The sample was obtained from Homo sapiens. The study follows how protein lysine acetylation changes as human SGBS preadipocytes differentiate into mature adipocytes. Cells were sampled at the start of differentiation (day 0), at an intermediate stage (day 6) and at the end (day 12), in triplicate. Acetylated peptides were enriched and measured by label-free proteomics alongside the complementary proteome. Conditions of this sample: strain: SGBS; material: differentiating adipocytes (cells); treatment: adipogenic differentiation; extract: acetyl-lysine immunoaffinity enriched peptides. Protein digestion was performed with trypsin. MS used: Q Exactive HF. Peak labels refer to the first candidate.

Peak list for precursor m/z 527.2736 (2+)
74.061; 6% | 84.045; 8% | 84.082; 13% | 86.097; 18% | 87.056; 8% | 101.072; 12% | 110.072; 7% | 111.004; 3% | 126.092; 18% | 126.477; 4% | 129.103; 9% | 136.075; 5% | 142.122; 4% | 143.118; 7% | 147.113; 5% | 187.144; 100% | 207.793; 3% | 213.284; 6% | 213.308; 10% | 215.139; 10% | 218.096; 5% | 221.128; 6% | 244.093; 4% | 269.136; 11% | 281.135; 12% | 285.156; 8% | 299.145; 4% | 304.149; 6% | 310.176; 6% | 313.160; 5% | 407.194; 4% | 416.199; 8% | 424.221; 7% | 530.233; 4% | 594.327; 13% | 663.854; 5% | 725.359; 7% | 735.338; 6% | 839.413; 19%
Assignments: a1 = 74.061; imm(K-NH3) = 84.082; imm(L/I) = 86.097; imm(N) = 87.056; imm(K(ac)-NH3) = 126.092; y1-H2O = 129.103; imm(Y) = 136.075; imm(K(ac)) = 143.118; y1 = 147.113; a2 = 187.144; b2 = 215.139; int K(ac)N = 285.156; y2 = 310.176; y3-NH3 = 407.194; int NMK(ac) = 416.199; y3 = 424.221; y4 = 594.327; y5 = 725.359; y6 = 839.413
Peptide candidates:
#1 TLNMK(ac)NYK - 99%
PTMs: acetylation on K5 | Chemical formula: C46H76N12O14S | Precursor error: +0.2 ppm | Explained intensity: 68% | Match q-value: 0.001 | Protein's organism: Homo sapiens | Observed mass: 1052.533 Da | Specificity: one end was not made by the enzyme | Residues the ladder does not order: T1-L2